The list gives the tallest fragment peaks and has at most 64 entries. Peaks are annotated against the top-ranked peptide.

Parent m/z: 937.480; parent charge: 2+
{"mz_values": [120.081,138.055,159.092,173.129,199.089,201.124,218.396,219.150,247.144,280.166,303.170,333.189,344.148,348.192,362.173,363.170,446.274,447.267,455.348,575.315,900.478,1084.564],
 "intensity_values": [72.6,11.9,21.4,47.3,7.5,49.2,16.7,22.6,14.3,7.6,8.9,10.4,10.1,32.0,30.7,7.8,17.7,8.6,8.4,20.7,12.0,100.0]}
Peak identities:
ion	m/z
y3	333.19
y4	446.27
y5	575.32
y8	900.48
y10	1084.56
b2	201.12
b3	348.19
a2	173.13
internal FV-CO	219.15
internal FV	247.14
internal DLD	344.15
internal FVD	362.17
imm(F)	120.08
Potential peptides:
  SIFVDLDPSPIDEIRTG - secure, 99%
Molecular formula: C83H132N20O29; Bond coverage: 7 of 16; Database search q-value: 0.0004; Peptide ends: one end was not made by the enzyme; Residues whose order the peaks leave open: S1-I2, V4-D7, P8-S9, P10-D12, R15-G17

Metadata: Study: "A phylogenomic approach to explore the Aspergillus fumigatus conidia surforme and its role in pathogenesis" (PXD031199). Sample conditions: material: conidial surface peptides (trypsin shaving); medium: potato dextrose agar. Protease: trypsin. The instrument in this experiment was Q Exactive HF.